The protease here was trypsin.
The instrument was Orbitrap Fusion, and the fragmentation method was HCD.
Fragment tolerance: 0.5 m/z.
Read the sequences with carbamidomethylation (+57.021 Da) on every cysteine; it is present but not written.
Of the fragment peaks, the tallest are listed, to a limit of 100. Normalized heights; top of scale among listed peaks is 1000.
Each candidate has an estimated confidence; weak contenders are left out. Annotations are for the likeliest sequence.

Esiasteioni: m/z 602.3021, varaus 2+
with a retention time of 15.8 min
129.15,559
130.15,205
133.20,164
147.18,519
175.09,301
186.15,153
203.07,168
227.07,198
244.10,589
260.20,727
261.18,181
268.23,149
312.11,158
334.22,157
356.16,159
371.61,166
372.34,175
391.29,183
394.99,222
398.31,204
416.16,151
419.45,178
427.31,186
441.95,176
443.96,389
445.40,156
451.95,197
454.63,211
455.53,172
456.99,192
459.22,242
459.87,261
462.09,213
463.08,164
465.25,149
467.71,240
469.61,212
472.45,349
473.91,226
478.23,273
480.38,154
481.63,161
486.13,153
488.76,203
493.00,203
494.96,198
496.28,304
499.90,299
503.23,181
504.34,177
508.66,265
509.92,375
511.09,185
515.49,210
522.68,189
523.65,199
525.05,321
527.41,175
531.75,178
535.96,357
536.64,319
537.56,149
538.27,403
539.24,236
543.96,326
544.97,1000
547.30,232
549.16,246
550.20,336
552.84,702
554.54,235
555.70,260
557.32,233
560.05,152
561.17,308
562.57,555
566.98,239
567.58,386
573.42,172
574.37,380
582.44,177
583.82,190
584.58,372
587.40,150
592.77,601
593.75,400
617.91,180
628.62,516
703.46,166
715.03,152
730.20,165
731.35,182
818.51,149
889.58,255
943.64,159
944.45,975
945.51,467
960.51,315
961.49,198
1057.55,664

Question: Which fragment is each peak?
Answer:
147.18: y1 +K
260.20: y2 +L
547.30: y5 +ASE
703.46: y6 +R
818.51: y7 +D
889.58: y8 +A
445.40: y8++
960.51: y9 +A
544.97: y10++ +Q
244.10: b2 +DQ
944.45: b9
1057.55: b10 +L
129.15: y1-H2O
227.07: b2-NH3
945.51: b9 M+1
961.49: y9 M+1

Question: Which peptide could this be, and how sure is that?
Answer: DQAADRASELK
Confidence: 99%
Competing matches: none close

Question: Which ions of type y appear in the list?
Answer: y1, y2, y5, y6, y7, y8, y9 and y10.

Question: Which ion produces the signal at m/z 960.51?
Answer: For m/z 960.51, the assignment is y9: the last 9 residues (AADRASELK), charge 1+.